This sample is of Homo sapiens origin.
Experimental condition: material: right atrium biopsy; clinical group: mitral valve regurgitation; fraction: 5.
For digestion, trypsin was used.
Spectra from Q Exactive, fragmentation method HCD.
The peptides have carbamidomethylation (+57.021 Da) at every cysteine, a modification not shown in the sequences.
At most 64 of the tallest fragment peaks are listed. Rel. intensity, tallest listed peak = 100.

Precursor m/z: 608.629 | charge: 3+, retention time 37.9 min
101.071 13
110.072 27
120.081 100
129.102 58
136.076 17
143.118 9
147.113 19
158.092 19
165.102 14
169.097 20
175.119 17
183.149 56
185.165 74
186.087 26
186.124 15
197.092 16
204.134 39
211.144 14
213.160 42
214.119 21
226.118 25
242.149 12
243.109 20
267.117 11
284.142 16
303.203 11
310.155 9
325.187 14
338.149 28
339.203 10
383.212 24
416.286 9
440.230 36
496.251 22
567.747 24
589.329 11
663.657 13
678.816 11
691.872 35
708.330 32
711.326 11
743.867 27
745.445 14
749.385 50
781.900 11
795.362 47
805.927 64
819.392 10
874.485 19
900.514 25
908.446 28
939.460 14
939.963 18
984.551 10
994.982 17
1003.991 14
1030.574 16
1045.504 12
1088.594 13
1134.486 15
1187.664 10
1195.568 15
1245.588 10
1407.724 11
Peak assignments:
175.119 → y1+ +R
496.251 → y4+ +ASY
708.330 → y6+ +PD
795.362 → y7+ +S
908.446 → y8+ +L
1045.504 → y9+ +H
1245.588 → y11+ +AE
743.867 → y13++ +LQ
338.149 → b2+ +FW[Trp->Kynurenin]
158.092 → y1-NH3+
678.816 → y12-NH3++
310.155 → a2+
101.071 → immonium Q
110.072 → immonium H
120.081 → immonium F
136.076 → immonium Y
Assignment: FW[Trp->Kynurenin]LQAEHLSPDASYR - 0.90
Calculated monoisotopic mass: 1822.8638 Da | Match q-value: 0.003 | Protein: Myomesin-2 (MYOM2, P54296) | Protein positions: 1034-1048 | Species: Homo sapiens | Observed mass: 1822.865 Da | Residues the ladder does not order: F1-W2, L3-Q4, A5-E6, P10-D11, A12-Y14